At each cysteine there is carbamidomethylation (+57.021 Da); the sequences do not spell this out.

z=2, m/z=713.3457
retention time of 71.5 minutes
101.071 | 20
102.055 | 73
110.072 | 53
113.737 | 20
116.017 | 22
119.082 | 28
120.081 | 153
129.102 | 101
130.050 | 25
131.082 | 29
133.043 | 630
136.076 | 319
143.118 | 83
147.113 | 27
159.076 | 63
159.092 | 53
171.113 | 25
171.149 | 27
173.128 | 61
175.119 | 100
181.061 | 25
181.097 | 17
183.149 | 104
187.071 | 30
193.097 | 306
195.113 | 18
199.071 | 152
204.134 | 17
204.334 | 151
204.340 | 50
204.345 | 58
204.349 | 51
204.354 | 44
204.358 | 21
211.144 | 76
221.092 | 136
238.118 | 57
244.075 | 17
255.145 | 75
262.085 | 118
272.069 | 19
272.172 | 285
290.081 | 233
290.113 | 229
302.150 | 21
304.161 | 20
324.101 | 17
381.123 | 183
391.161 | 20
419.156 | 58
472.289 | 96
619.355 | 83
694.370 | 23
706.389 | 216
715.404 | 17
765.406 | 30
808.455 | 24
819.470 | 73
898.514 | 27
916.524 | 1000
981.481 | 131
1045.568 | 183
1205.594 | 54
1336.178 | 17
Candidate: GYCEPISFTVPR, probability 99%
Elemental formula: C64H96N16O19S | Calculated mass: 1424.6758 Da | Share of listed intensity explained: 70% | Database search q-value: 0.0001 | Measured neutral mass: 1424.677 Da
Peak annotations:
* 102.055 = imm. E
* 120.081 = imm. F
* 133.043 = imm. C(cam)
* 136.076 = imm. Y
* 175.119 = y1
* 183.149 = PI-CO internal
* 193.097 = a2
* 211.144 = PI internal
* 221.092 = b2
* 255.145 = y2-NH3
* 262.085 = CE-CO internal
* 272.069 = CE-H2O internal
* 272.172 = y2
* 290.081 = CE internal
* 324.101 = YC internal
* 381.123 = b3
* 472.289 = y4
* 619.355 = y5
* 706.389 = y6
* 819.470 = y7
* 898.514 = y8-H2O
* 916.524 = y8
* 1045.568 = y9
* 1205.594 = y10

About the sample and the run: Proteolytic enzyme: trypsin. For these measurements the instrument was Q Exactive.